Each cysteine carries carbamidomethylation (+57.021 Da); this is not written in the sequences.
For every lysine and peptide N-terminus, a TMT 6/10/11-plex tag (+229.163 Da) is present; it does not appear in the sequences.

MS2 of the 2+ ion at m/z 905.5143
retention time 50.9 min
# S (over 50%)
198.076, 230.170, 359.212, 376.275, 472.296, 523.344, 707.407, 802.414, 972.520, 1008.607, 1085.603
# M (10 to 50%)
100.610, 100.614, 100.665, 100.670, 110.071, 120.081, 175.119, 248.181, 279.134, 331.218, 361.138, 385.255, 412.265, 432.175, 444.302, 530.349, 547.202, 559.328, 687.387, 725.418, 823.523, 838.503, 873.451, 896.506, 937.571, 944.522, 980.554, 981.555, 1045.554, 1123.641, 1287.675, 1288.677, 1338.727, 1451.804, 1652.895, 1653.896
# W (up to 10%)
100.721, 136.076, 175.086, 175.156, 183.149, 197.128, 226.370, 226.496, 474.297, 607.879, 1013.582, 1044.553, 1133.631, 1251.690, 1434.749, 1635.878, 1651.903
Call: ELSQDAVLW(+15.99)FK (probable)
Molecular formula: C79[13C]8H134N16[15N]2O23
Monoisotopic mass: 1809.0078 Da
Precursor mass error: +3.4 ppm
Matched intensity: 66%
Protein: DUF4198 domain-containing protein (DQK91_18590, A0A6P1ZCS2)
Protein's organism: Oceanidesulfovibrio marinus
Ion assignments:
120.081: F immonium
230.170: intact tag
331.218: a1+
359.212: b1+
376.275: y1+
444.302: a2+
472.296: b2+
523.344: y2+
559.328: b3+
687.387: b4+
707.407: y3-H2O+
725.418: y3+
802.414: b5+
838.503: y4+
873.451: b6+
896.506: precursor-H2O++
937.571: y5+
944.522: a7+
972.520: b7+
1008.607: y6+
1085.603: b8+
1123.641: y7+
1251.690: y8+
1287.675: b9+
1288.677: b9+ isotope
1338.727: y9+
1434.749: b10+
1451.804: y10+

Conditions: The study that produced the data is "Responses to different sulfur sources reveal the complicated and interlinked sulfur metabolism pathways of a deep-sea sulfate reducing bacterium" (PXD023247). Sampled organism(s): Oceanidesulfovibrio marinus. Experimental condition: run type: fraction series; strain: CS1; material: cells. Proteins were digested with trypsin. Note that the data were acquired on Q Exactive Plus with HCD fragmentation.